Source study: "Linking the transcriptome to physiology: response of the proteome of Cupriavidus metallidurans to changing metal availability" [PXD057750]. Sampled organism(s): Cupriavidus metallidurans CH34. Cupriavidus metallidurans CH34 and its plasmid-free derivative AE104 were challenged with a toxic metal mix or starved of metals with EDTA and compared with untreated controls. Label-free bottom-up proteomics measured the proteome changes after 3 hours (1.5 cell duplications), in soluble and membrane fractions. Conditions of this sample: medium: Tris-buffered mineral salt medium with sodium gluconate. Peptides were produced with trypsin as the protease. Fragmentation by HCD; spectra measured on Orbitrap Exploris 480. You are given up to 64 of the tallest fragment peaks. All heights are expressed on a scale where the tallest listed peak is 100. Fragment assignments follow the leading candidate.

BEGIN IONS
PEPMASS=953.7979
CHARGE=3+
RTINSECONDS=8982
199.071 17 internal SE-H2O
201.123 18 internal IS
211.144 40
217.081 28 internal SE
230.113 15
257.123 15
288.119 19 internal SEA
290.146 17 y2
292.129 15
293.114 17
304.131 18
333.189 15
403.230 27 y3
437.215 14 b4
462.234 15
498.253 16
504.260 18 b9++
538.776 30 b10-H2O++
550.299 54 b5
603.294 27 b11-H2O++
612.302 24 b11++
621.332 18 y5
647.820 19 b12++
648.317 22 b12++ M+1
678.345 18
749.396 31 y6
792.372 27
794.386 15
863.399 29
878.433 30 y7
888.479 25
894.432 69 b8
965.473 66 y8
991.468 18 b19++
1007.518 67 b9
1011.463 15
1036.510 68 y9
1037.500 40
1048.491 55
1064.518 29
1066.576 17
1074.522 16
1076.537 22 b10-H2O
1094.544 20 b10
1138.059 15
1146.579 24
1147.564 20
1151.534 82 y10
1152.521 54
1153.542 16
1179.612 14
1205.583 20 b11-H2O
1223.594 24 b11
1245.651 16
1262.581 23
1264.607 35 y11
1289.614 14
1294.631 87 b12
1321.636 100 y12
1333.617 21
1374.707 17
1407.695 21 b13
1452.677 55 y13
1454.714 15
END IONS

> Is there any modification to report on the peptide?
No modification to report.

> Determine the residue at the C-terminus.
R, arginine.

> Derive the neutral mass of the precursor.
Applying (m/z − 1.00728) × 3 yields 2858.372 Da.

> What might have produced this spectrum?
AVEHINTEISEAIMGLDASEQAFLDR (high)

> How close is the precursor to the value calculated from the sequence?
Theory gives m/z 953.7992; the error is then -1.3 ppm.

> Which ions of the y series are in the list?
y2, y3, y5, y6, y7, y8, y9, y10, y11, y12 and y13.

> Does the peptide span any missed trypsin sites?
None present.

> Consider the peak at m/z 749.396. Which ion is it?
m/z 749.396 corresponds to y6, i.e. the last 6 residues (QAFLDR), charge 1+.